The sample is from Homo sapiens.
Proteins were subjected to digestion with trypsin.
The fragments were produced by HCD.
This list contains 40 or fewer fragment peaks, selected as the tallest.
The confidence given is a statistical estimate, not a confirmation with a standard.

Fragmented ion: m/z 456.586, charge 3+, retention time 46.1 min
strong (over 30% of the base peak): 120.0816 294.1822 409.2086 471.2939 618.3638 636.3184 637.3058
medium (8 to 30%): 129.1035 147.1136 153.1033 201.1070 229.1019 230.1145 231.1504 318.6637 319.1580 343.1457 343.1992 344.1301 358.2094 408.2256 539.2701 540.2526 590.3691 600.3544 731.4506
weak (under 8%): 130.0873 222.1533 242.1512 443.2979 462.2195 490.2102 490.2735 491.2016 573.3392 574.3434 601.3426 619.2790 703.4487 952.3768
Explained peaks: 147.1136: y1 | 294.1822: y2 | 409.2086: y3 | 540.2526: y4 | 637.3058: y5 | 319.1580: y5++ | 358.2094: b3 | 471.2939: b4 | 618.3638: b5 | 731.4506: b6 | 129.1035: y1-H2O | 130.0873: y1-NH3 | 600.3544: b5-H2O | 601.3426: b5-NH3 | 443.2979: a4 | 590.3691: a5 | 703.4487: a6 | 201.1070: int PM-CO | 229.1019: int PM | 230.1145: int TQ | 242.1512: int QI | 343.1992: int TQI | 344.1301: int PMN[+0.9840] | 491.2016: int PMN[+0.9840]F | 120.0816: Imm-F
Putative peptide: KTQIFLPMN[+0.9840]FK
Posterior probability: 98%
Runners-up: none close
Modified residues: deamidation on N9; Elemental formula: C65H102N14O16S; Calculated monoisotopic mass: 1366.7319 Da; Intensity explained: 76%; Bond coverage: 8 of 10; Protein match: Ecto-ADP-ribosyltransferase 3 (ART3, Q13508); Protein positions: 81-91; Protein's organism: Homo sapiens; Observed mass: 1366.736 Da; Residues whose order the peaks leave open: K1-Q3